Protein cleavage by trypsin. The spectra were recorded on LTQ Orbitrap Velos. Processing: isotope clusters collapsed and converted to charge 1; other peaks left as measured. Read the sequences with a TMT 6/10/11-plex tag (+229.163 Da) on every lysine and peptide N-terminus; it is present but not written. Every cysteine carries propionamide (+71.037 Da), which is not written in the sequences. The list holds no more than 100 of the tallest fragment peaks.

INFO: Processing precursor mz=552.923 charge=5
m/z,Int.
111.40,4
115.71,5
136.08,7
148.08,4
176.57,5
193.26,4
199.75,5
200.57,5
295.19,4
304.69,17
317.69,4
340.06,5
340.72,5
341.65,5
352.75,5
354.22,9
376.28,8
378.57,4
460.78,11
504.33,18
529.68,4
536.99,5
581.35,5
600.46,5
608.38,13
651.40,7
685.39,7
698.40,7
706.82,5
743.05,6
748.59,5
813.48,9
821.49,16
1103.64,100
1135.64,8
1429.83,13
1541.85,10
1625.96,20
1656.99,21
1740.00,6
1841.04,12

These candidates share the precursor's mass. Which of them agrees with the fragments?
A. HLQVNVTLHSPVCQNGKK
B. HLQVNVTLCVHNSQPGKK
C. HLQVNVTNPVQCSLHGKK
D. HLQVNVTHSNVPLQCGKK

Candidate C.

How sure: 0.99
Marked peaks: 376.28 (y1+), 651.40 (y7++), 1429.83 (y8+), 1625.96 (y10+), 813.48 (y10++), 1740.00 (y11+), 1841.04 (y12+), 685.39 (y14+++), 608.38 (b3+), 304.69 (b3++), 354.22 (b4++), 821.49 (b5+), 460.78 (b6++), 1135.64 (b8+)